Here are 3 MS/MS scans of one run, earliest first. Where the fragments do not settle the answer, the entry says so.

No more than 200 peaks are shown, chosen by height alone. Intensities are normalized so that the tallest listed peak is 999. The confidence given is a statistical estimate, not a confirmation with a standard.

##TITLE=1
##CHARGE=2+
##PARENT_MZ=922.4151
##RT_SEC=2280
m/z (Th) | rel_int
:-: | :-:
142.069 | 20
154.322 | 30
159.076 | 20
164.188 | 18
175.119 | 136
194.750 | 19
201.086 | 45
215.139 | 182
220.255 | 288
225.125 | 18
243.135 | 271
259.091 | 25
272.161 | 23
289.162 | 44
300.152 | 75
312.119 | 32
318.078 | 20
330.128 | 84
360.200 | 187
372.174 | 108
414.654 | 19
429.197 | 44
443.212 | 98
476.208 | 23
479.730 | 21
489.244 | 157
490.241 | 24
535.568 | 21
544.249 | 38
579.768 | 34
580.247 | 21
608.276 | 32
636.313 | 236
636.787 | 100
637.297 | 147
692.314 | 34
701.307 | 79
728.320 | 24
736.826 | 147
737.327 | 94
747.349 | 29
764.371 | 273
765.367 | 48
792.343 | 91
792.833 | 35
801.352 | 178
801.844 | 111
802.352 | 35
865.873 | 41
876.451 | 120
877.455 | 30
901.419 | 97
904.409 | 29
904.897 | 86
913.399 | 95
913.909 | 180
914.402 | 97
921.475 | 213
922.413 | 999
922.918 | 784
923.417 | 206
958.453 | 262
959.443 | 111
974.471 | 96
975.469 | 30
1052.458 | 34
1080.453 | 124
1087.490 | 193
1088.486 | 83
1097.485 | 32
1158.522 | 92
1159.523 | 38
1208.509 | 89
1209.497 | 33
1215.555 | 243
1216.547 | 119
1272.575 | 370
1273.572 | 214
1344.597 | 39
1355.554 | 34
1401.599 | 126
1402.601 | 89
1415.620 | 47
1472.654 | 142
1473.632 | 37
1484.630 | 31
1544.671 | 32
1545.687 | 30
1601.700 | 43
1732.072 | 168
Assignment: LEEAEGGAEH(cam)QFEANR - 75%
Peak labels: 175.119 -> y1, 201.086 -> internal-EA, 215.139 -> a2, 225.125 -> b2-H2O, 243.135 -> b2, 259.091 -> internal-EE, 289.162 -> y2, 312.119 -> internal-EEA-H2O, 330.128 -> internal-EEA, 360.200 -> y3, 372.174 -> b3, 443.212 -> b4, 489.244 -> y4, 544.249 -> y8^2, 579.768 -> y9^2, 608.276 -> y10^2, 636.313 -> y5, 636.787 -> y11^2, 692.314 -> y12-H2O^2, 701.307 -> y12^2, 728.320 -> y13-NH3^2, 736.826 -> y13^2, 737.327 -> y13^2 iso1, 747.349 -> y6-NH3, 764.371 -> y6, 792.343 -> y14-H2O^2, 792.833 -> y14-NH3^2, 801.352 -> y14^2, 865.873 -> y15^2, 913.399 -> precursor-H2O^2, 913.909 -> precursor-NH3^2, 922.413 -> precursor^2, 922.918 -> precursor^2 iso1, 923.417 -> precursor^2 iso2, 958.453 -> y7, 1052.458 -> a10, 1080.453 -> b10, 1087.490 -> y8, 1088.486 -> y8 iso1, 1158.522 -> y9, 1159.523 -> y9 iso1, 1208.509 -> b11, 1215.555 -> y10, 1272.575 -> y11, 1273.572 -> y11 iso1, 1401.599 -> y12, 1402.601 -> y12 iso1, 1472.654 -> y13, 1484.630 -> b13, 1601.700 -> y14

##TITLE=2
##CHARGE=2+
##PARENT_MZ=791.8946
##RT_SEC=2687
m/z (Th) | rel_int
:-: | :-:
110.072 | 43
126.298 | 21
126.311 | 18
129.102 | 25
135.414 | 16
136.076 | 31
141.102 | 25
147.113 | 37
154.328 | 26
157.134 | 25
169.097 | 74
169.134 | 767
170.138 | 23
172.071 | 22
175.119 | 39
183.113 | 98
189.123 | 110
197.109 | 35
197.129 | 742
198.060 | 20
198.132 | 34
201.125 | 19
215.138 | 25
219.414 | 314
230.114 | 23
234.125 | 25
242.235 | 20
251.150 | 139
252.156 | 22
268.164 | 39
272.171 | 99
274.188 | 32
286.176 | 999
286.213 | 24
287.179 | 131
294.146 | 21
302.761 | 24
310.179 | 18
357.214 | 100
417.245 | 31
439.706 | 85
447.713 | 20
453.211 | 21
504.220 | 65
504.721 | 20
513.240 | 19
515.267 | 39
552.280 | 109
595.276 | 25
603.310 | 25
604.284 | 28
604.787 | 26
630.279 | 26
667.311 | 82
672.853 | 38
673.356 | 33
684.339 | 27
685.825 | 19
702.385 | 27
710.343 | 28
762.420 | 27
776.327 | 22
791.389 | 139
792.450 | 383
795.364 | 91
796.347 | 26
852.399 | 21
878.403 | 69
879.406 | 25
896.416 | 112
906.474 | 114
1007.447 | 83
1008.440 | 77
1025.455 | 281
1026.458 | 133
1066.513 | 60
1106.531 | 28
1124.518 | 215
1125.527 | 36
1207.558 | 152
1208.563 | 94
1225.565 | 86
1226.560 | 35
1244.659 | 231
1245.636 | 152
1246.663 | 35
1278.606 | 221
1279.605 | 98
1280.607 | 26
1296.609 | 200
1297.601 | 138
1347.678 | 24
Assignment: LHSDVDQTEVTAPVA at M+1 - 99%
Modified residues: none
Molecular formula: C67H108N18O26
Matched intensity: 69%
Species: Drosophila melanogaster
Peak labels: 110.072 -> immonium H, 141.102 -> internal-AP-CO, 169.097 -> internal-AP, 169.134 -> internal-PV-CO, 170.138 -> internal-PV-CO iso1, 183.113 -> internal-VT-H2O, 189.123 -> y2, 197.129 -> internal-PV, 198.132 -> internal-PV iso1, 201.125 -> internal-VT, 230.114 -> internal-QT, 251.150 -> b2, 252.156 -> b2 iso1, 268.164 -> y3-H2O, 286.176 -> y3, 287.179 -> y3 iso1, 357.214 -> y4, 439.706 -> b8-H2O^2, 453.211 -> b4, 504.220 -> b9-H2O^2, 504.721 -> b9-H2O^2 iso1, 552.280 -> b5, 604.284 -> b11-H2O^2, 604.787 -> b11-H2O^2 iso1, 667.311 -> b6, 791.389 -> precursor^2, 795.364 -> b7, 878.403 -> b8-H2O, 879.406 -> b8-H2O iso1, 896.416 -> b8, 1007.447 -> b9-H2O, 1025.455 -> b9, 1026.458 -> b9 iso1, 1124.518 -> b10, 1125.527 -> b10 iso1, 1207.558 -> b11-H2O, 1208.563 -> b11-H2O iso1, 1225.565 -> b11, 1226.560 -> b11 iso1, 1278.606 -> b12-H2O, 1279.605 -> b12-H2O iso1, 1280.607 -> b12-H2O iso2, 1296.609 -> b12

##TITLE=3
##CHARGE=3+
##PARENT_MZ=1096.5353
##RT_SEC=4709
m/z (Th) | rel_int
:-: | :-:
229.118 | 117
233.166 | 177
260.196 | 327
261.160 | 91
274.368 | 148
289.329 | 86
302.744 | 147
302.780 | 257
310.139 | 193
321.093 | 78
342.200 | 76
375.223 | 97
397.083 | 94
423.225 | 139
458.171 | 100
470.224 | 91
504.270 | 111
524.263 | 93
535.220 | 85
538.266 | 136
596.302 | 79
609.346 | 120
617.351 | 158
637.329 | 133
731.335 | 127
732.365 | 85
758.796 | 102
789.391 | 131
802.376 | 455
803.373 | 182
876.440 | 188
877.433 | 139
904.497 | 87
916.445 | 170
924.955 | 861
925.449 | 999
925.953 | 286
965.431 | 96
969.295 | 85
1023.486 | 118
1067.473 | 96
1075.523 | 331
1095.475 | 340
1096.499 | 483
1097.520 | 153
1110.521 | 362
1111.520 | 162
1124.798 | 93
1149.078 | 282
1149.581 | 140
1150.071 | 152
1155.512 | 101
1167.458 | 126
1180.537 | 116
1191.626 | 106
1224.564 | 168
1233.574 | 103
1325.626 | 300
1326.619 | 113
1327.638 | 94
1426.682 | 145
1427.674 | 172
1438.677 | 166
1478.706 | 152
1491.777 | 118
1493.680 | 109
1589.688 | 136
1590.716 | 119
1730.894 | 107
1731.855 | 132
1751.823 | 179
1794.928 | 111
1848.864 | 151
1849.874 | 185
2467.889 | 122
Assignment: LFVGGYPGISDFNAPPDLTTNSFSGDIEDLK at M+1 - 98%
Modified residues: none
Molecular formula: C149H220N34O50
Matched intensity: 51%
Peak labels: 229.118 -> internal-DL, 233.166 -> a2, 260.196 -> y2, 261.160 -> b2, 310.139 -> internal-PPD, 375.223 -> y3, 423.225 -> internal-PPDL, 470.224 -> internal-PGISD, 504.270 -> y4, 617.351 -> y5, 637.329 -> b6, 732.365 -> y6, 789.391 -> y7, 876.440 -> y8, 904.497 -> b9, 916.445 -> y17-NH3^2, 924.955 -> y17^2, 925.449 -> y17^2 iso1, 925.953 -> y17^2 iso2, 1023.486 -> y9, 1110.521 -> y10, 1111.520 -> y10 iso1, 1224.564 -> y11, 1325.626 -> y12, 1326.619 -> y12 iso1, 1426.682 -> y13, 1427.674 -> y13 iso1, 1438.677 -> b14, 1751.823 -> y16, 1848.864 -> y17, 1849.874 -> y17 iso1

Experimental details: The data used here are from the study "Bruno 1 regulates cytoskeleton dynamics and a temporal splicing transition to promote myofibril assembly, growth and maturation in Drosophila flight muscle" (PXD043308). Species: Drosophila melanogaster. The study examines how the CELF family RNA-binding protein Bruno 1 (Bru1) controls myofibril assembly, growth and maturation and a developmental splicing transition in Drosophila indirect flight muscle. Whole-proteome label-free mass spectrometry compared control (w1118) and bru1 mutant (bru1M2) flight muscle at 72 h after puparium formation and in 1-day adults, with 4 biological replicates per genotype, alongside mRNA-Seq. Experimental condition: material: flight muscle. Peptides were generated by digestion with trypsin. Peptides were fragmented with HCD and the spectra were recorded on Q Exactive HF.